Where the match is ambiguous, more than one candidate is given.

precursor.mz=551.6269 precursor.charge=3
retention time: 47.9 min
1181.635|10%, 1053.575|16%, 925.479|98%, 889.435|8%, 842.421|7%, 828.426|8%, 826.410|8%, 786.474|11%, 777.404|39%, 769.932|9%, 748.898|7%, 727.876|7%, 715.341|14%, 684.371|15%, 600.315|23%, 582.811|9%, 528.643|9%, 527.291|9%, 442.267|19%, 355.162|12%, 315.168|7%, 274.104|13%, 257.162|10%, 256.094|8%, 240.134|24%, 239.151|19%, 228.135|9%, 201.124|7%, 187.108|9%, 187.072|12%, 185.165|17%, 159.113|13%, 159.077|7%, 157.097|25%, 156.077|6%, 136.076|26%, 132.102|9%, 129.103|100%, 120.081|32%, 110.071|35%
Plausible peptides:
1. VGESVQKPLDYYRV (99%)
Mods: none | Elemental formula: C75H117N19O23 | Theoretical neutral mass: 1651.8570 Da | Precursor error: +1.1 ppm | Cleavages seen: 8 of 13 | Measured neutral mass: 1651.859 Da | Stretches of unproven order: S4-V5, Q6-K7, Y11-V14
Peak assignments: 129.103 = a2, 925.479 = y7, 777.404 = y13 2+, 136.076 = imm(Y), 157.097 = b2, 600.315 = y4, 684.371 = y11 2+, 715.341 = y5, 159.113 = int(SV-CO), 274.104 = int(GES), 187.072 = int(GE), 355.162 = b4-H2O, 1181.635 = y9, 257.162 = y2-NH3, 582.811 = y9-NH3 2+, 187.108 = int(SV), 228.135 = int(VQ), 828.426 = y6, 256.094 = int(GES-H2O), 315.168 = int(SVQ), 748.898 = y12 2+, 159.077 = int(GE-CO)

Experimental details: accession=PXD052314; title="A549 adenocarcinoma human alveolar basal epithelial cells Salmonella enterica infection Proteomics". The study covers Escherichia coli and Homo sapiens. Protease: none. Instrument used: Orbitrap Exploris 480. Fragmentation used: HCD.